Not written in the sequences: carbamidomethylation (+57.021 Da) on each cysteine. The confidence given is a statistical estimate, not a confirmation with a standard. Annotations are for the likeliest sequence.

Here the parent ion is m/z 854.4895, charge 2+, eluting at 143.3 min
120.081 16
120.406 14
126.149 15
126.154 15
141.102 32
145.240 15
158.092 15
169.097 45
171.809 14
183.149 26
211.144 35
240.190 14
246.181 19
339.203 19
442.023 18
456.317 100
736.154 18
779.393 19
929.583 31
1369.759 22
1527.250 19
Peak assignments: 120.08 is immonium F; 141.10 is a2; 169.10 is b2; 183.15 is internal PI-CO; 211.14 is internal PI; 246.18 is y2; 339.20 is b4; 456.32 is y4; 779.39 is b8; 929.58 is y8; 1369.76 is y12
Sequence: APIGPDDIFNIVPIVK, probability 90%
Modifications: none | Elemental formula: C81H130N18O22 | Calculated mass: 1706.9607 Da | Cleavages seen: 5 of 15 | Protein: Clustered mitochondria protein homolog (si:ch211-166a6.5, A0A671VX12) | Residues: 923-938 | Organism: Sparus aurata | Order not shown by the fragments: A1-P2, I3-G4, P5-I8, F9-V12, P13-I14, V15-K16

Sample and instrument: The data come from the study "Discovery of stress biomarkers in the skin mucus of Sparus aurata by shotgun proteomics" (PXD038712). The sample derives from Sparus aurata. Peptides were generated by digestion with trypsin. Spectra from Q Exactive.